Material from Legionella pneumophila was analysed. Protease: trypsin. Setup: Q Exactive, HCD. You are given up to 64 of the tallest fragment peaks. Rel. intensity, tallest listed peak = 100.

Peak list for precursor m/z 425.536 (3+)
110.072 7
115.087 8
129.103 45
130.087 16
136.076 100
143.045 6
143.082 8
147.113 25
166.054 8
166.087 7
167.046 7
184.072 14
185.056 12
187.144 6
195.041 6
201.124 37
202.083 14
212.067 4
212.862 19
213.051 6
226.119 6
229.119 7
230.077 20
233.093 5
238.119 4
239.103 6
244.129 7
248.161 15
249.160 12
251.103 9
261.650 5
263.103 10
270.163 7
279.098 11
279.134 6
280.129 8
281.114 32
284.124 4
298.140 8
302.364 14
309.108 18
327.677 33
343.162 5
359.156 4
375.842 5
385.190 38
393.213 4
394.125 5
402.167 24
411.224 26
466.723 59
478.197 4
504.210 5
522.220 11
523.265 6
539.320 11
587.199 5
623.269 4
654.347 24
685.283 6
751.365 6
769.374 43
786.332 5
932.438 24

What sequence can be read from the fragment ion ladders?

The neutral mass calculated from the precursor m/z 425.536 and charge 3+ is 1273.586 Da.

Start at 19.018 (water plus a proton) and follow the y series from the C-terminus:
y1 147.113: +128.095 = K
y2 248.161: +101.048 = T
y3 411.224: +163.063 = Y
y4 539.320: +128.096 = K
y5 654.347: +115.027 = D
y6 769.374: +115.027 = D
y7 932.438: +163.064 = Y
Last y ion to MH+: 342.16 = an open gap

For the b series, read from the N-terminus and start from a proton (1.007):
b2 230.077: +229.070 = a gap consistent with D + N
b3 343.162: +113.085 = L/I

Partial sequence: {229.070}LYDDKYTK. Leu and Ile weigh the same, so both are written L.

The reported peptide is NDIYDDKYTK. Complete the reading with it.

229.070: ND, 229.070 by calculation
Peptide mass: 1273.583 Da (calculated).

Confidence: 0.99
Explained peaks: immonium Y = 136.076 | y7^2 = 466.723 | y1-H2O = 129.103 | y6 = 769.374 | y6^2 = 385.190 | internal DI-CO = 201.124 | y5^2 = 327.677 | y3 = 411.224 | y1 = 147.113 | y7 = 932.438 | y5 = 654.347 | b2 = 230.077 | y1-NH3 = 130.087 | y2 = 248.161 | a2 = 202.083 | y4 = 539.320 | internal YD = 279.098 | internal YDDK = 522.220 | internal YD-CO = 251.103 | internal DI = 229.119 | y4^2 = 270.163 | internal DK = 244.129 | y6-H2O = 751.365 | y8^2 = 523.265 | b2-NH3 = 213.051 | internal YDD = 394.125 | b3 = 343.162 | y4-NH3^2 = 261.650 | b2-H2O = 212.067 | internal DDK = 359.156 | y3-H2O = 393.213